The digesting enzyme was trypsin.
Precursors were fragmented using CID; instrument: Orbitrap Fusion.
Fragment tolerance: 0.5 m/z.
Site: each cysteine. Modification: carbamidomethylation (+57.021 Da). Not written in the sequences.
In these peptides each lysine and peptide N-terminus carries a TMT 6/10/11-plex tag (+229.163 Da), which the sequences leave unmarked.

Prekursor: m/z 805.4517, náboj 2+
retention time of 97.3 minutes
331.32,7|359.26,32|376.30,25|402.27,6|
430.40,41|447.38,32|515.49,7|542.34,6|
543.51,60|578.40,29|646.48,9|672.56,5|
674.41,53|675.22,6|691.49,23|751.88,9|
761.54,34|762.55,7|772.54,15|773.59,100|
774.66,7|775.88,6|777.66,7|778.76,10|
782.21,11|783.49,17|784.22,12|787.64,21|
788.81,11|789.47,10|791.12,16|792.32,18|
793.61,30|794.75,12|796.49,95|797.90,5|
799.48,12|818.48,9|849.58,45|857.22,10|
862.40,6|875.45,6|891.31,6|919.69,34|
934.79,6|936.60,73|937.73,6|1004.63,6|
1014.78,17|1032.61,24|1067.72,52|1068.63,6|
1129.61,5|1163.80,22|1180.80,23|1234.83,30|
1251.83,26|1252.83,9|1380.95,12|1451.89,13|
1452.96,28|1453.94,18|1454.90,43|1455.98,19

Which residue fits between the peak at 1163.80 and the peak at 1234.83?
It works out to 71.03, which fits alanine (A) (residue mass 71.04).

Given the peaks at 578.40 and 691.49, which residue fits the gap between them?
The residue mass of leucine or isoleucine (L/I) is 113.08, which matches the gap of 113.09.

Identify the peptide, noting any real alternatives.
EALMSGTLMAK (0.99)

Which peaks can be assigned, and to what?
[(376.30, "y1"), (447.38, "y2"), (578.40, "y3"), (691.49, "y4"), (849.58, "y6"), (936.60, "y7"), (1067.72, "y8"), (1180.80, "y9"), (1251.83, "y10"), (359.26, "b1"), (430.40, "b2"), (543.51, "b3"), (674.41, "b4"), (761.54, "b5"), (818.48, "b6"), (919.69, "b7"), (1032.61, "b8"), (1163.80, "b9"), (1234.83, "b10"), (1014.78, "b8-H2O"), (331.32, "a1"), (402.27, "a2"), (515.49, "a3"), (646.48, "a4"), (1004.63, "a8"), (796.49, "precursor-H2O(2+)"), (675.22, "b4 13C"), (762.55, "b5 13C"), (937.73, "y7 13C"), (1068.63, "y8 13C"), (1252.83, "y10 13C")]